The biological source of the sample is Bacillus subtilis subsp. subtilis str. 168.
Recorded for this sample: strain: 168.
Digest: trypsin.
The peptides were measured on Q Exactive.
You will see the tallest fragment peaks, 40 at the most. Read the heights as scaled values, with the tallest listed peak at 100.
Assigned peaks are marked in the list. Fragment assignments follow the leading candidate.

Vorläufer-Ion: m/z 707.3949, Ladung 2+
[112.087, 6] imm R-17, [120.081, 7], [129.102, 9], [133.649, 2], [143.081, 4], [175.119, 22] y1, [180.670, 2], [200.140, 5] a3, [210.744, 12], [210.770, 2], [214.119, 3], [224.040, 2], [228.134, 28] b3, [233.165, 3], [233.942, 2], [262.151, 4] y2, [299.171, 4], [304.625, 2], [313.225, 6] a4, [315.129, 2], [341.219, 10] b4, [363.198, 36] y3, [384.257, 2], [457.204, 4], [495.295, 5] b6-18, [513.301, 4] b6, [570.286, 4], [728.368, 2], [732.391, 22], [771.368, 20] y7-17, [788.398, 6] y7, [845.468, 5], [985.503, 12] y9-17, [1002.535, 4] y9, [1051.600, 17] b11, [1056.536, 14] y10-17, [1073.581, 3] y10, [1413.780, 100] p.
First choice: GGLIATLPGRDTSR
Estimated confidence: 99%
Modified residues: none; Theoretical neutral mass: 1412.7736 Da; Intensity explained: 76%; Cleavages seen: 8 of 13; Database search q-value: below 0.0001; Taxon: Bacillus subtilis; Measured neutral mass: 1412.775 Da; Order not fixed by the main ion series: G1-L3, P8-D11